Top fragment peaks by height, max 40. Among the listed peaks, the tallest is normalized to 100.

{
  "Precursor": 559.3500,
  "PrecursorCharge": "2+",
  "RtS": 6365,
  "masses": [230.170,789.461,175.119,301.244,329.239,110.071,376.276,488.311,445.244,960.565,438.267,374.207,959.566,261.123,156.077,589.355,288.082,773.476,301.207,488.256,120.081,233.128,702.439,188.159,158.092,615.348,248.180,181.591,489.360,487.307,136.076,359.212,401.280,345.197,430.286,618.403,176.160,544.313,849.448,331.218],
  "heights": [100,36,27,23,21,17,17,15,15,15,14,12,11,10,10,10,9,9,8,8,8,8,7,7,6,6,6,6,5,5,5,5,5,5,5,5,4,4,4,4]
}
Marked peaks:
* 175.119 = y1
* 789.461 = y7
* 329.239 = b1
* 589.355 = b3
* 702.439 = b4
* 773.476 = b5
* 158.092 = y1-NH3
* 301.244 = a1
* 374.207 = int PYL
* 445.244 = int PYLA
* 544.313 = int PYLAV
* 615.348 = int PYLAVA
* 136.076 = Imm-Y
* 230.170 = intact tag
Top candidate: [TMT6plex]-VPYLAVAR
Match probability: 99%
Alternative assignments: none in contention
PTMs: a TMT 6/10/11-plex tag on the N-terminus
Calculated monoisotopic mass: 1116.6858 Da
Share of listed intensity explained: 57%
Bonds covered: 5 of 7
Precursor neutral mass: 1116.685 Da

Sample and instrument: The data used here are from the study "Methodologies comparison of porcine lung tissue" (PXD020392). The specimen is from Sus scrofa domesticus. Sample conditions: material: lung tissue; tmt mix: control and hydrogen sulfide inhalation lung samples; fraction: fraction 4. The peptides result from digestion with trypsin. Mass spectrometer: Orbitrap Fusion Lumos. Fragmentation method: HCD.